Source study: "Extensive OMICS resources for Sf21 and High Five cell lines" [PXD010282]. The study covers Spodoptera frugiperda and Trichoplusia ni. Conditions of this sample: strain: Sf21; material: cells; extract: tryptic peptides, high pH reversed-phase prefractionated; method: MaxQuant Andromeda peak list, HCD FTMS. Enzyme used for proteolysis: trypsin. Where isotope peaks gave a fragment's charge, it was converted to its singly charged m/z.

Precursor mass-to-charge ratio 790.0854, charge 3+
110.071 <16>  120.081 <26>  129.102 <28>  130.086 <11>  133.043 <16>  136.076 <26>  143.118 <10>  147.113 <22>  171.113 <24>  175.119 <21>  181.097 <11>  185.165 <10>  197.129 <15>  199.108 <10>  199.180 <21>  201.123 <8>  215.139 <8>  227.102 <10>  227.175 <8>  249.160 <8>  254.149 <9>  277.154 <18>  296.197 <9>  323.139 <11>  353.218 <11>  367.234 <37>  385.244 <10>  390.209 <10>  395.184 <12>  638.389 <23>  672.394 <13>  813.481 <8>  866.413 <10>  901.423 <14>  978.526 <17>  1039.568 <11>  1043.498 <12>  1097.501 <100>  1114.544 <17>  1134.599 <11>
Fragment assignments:
y1 +K: 147.113
y6: 638.389
y9 +PEN: 978.526
b3 +AHW: 395.184
b8: 866.413
y1-H2O: 129.102
y1-NH3: 130.086
Imm-H: 110.071
Top candidate: AHWLSVDGVQPTVPENPPPLSK
Estimated probability: 0.60
Also possible: none in contention
Neutral mass: 2367.234 Da